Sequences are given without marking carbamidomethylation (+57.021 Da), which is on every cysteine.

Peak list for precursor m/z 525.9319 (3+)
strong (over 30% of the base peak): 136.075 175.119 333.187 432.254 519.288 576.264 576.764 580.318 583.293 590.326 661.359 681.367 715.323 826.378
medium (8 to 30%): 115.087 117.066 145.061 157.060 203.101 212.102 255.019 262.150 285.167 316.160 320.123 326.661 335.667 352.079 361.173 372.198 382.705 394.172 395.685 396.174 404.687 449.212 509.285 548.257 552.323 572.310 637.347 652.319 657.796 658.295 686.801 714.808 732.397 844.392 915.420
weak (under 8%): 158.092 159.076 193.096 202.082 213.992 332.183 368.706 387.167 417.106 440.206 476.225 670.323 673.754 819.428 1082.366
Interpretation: RQSPNSSSAAASVASR, secure, 99%
Calculated mass: 1574.7761 Da
Precursor error: -1.4 ppm
Bond coverage: 13 of 15
Protein: Probable E3 ubiquitin-protein ligase IRF2BPL (IRF2BPL, Q9H1B7)
Location: 213-228
Peak assignments: 175.119 = y1, 262.150 = y2, 333.187 = y3, 432.254 = y4, 519.288 = y5, 590.326 = y6, 661.359 = y7, 732.397 = y8, 819.428 = y9, 285.167 = b2, 372.198 = b3, 583.293 = b5, 670.323 = b6, 335.667 = b6++, 844.392 = b8, 915.420 = b9, 158.092 = y1-NH3, 316.160 = y3-NH3, 572.310 = y6-H2O, 652.319 = b6-H2O, 326.661 = b6-H2O++, 826.378 = b8-H2O, 449.212 = b9-H2O++, 159.076 = int SA, 202.082 = int NS, 212.102 = int PN

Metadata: The biological source of the sample is Homo sapiens. Fragmentation: HCD.